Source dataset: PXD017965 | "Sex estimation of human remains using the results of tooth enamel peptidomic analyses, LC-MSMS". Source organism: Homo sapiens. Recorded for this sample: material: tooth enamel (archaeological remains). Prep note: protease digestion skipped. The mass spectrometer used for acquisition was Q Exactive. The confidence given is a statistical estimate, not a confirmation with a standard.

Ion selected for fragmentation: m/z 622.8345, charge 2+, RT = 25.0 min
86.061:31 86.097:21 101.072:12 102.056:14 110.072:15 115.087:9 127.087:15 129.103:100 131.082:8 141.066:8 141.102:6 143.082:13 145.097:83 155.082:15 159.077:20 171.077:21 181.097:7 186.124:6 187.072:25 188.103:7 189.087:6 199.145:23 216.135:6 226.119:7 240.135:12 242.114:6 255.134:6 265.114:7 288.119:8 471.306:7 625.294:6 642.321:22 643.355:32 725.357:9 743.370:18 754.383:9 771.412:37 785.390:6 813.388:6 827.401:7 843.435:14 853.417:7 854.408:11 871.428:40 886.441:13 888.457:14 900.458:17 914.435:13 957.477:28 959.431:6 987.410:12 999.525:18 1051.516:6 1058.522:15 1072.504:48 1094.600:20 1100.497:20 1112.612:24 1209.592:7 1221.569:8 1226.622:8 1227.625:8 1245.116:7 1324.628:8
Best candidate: QRIEDTQKLN
Estimated confidence: firm
Modified residues: none
Calculated monoisotopic mass: 1243.6521 Da
Error: +1.9 ppm
From protein: Dentin sialophosphoprotein (DSPP, Q9NZW4)
Location: 339-348
Organism: Homo sapiens
Neutral mass: 1243.654 Da
Stretches of unproven order: Q1-D5
Peak assignments:
86.061 31 ?
86.097 21 immonium L/I
101.072 12 a1+
102.056 14 immonium E
110.072 15 ?
115.087 9 ?
127.087 15 ?
129.103 100 ?
131.082 8 ?
141.066 8 ?
141.102 6 ?
143.082 13 ?
145.097 83 ?
155.082 15 ?
159.077 20 ?
171.077 21 ?
181.097 7 ?
186.124 6 ?
187.072 25 ?
188.103 7 ?
189.087 6 ?
199.145 23 ?
216.135 6 ?
226.119 7 ?
240.135 12 ?
242.114 6 ?
255.134 6 ?
265.114 7 ?
288.119 8 ?
471.306 7 ?
625.294 6 b5-NH3+
642.321 22 b5+
643.355 32 ?
725.357 9 b6-H2O+
743.370 18 b6+
754.383 9 ?
771.412 37 ?
785.390 6 ?
813.388 6 ?
827.401 7 ?
843.435 14 a7+
853.417 7 b7-H2O+
854.408 11 b7-NH3+
871.428 40 b7+
886.441 13 ?
888.457 14 ?
900.458 17 ?
914.435 13 ?
957.477 28 ?
959.431 6 ?
987.410 12 ?
999.525 18 b8+
1051.516 6 ?
1058.522 15 ?
1072.504 48 ?
1094.600 20 b9-H2O+
1100.497 20 ?
1112.612 24 b9+
1209.592 7 ?
1221.569 8 ?
1226.622 8 ?
1227.625 8 ?
1245.116 7 ?
1324.628 8 ?